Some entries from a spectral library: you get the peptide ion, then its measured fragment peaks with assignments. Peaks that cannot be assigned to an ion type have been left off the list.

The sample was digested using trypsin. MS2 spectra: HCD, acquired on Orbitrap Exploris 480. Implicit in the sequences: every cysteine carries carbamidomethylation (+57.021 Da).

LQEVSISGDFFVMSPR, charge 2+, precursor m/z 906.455
120.081,14% <imm F>;
175.119,37% <y1>;
214.154,11% <a2>;
225.123,16% <b2-NH3>;
242.150,63% <b2>;
272.172,10% <y2>;
357.177,9% <int. QEV>;
359.205,13% <y3>;
371.193,57% <b3>;
470.261,7% <b4>;
490.248,10% <y4>;
589.313,7% <y5>;
883.449,30% <y7>;
1055.497,35% <y9>;
1142.531,100% <y10>;
1255.610,35% <y11>;
1342.645,90% <y12>;
1441.715,32% <y13>;
1570.756,39% <y14>
Match confidence: 99%

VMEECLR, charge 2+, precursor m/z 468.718
133.044,4% <imm C(cam)>;
158.094,6% <y1-NH3>;
175.119,51% <y1>;
203.121,62% <a2>;
231.117,10% <b2>;
288.203,7% <y2>;
448.233,12% <y3>;
577.276,30% <y4>;
688.305,10% <y5-H2O>;
706.319,100% <y5>;
837.359,56% <y6>
Match confidence: 99%

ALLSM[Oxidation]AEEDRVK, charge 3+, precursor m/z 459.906
129.102,13% <y1-H2O>;
130.086,7% <y1-NH3>;
147.113,12% <y1>;
157.134,100% <a2>;
173.128,17% <int. LS-CO>;
185.129,30% <b2>;
191.085,4% <int. M[Oxidation]A-CO>;
201.123,12% <int. LS>;
219.080,3% <int. M[Oxidation]A>;
235.075,15% <int. SM[Oxidation]>;
246.183,5% <y2>;
306.111,4% <int. SM[Oxidation]A>;
388.198,3% <y6^2>;
402.283,12% <y3>;
423.715,4% <y7^2>;
465.238,16% <y8-CH4SO^2>;
497.236,15% <y8^2>;
500.251,3% <int. EDRV>;
508.753,26% <y9-CH4SO^2>;
517.311,9% <y4>;
540.753,34% <y9^2>;
565.295,22% <y10-CH4SO^2>;
588.290,3% <y10-H2O^2>;
597.290,12% <y10^2>;
646.351,19% <y5>;
757.389,5% <y6-H2O>;
775.397,23% <y6>;
828.430,4% <y7-H2O>;
829.411,3% <y7-NH3>;
846.432,43% <y7>;
929.470,9% <y8-CH4SO>;
993.471,6% <y8>;
1016.505,9% <y9-CH4SO>;
1080.506,4% <y9>
Match confidence: 99%